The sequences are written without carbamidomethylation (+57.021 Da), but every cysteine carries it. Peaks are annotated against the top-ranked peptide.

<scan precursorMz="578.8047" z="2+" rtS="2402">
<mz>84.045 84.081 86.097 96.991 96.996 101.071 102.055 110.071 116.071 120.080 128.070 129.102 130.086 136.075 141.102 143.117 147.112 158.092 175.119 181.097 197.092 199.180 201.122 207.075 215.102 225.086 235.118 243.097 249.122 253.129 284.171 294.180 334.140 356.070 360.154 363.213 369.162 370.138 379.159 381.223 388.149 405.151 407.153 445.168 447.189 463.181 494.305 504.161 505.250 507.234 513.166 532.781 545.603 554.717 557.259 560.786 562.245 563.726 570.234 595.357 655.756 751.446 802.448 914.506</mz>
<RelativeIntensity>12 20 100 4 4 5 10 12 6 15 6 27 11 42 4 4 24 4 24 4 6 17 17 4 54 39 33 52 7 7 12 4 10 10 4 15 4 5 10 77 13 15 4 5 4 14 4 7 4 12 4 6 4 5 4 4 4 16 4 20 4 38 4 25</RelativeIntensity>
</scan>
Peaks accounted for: 147.112 (y(1) +K), 284.171 (y(2) +H), 381.223 (y(3) +P), 494.305 (y(4) +L), 595.357 (y(5) +T), 751.446 (y(7) +GV), 914.506 (y(8) +Y), 243.097 (b(2) +[Delta:H(2)C(2)]-ES), 463.181 (b(4) +YG), 562.245 (b(5) +V), 129.102 (y(1)-H2O), 130.086 (y(1)-NH3), 363.213 (y(3)-H2O), 225.086 (b(2)-H2O), 388.149 (b(3)-H2O), 445.168 (b(4)-H2O), 128.070 (a(1)), 215.102 (a(2)), 201.122 (internal VT), 235.118 (internal PH), 84.045 (imm(E-H2O)), 84.081 (imm(K-NH3)), 86.097 (imm(L/I)), 102.055 (imm(E)), 110.071 (imm(H)), 136.075 (imm(Y))
Top hit: [Delta:H(2)C(2)]-ESYGVTLPHK
Certainty: 80%
Lower-ranked matches: another sequence or form (20%)
Observed mass: 1155.595 Da

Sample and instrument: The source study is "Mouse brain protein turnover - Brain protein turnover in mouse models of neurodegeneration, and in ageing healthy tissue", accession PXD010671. The specimen is from Mus musculus. Recorded for this sample: medium: heavy lysine (13C6-lysine) diet. Digestion enzyme: trypsin. The instrument was Q Exactive, and the fragmentation method was HCD.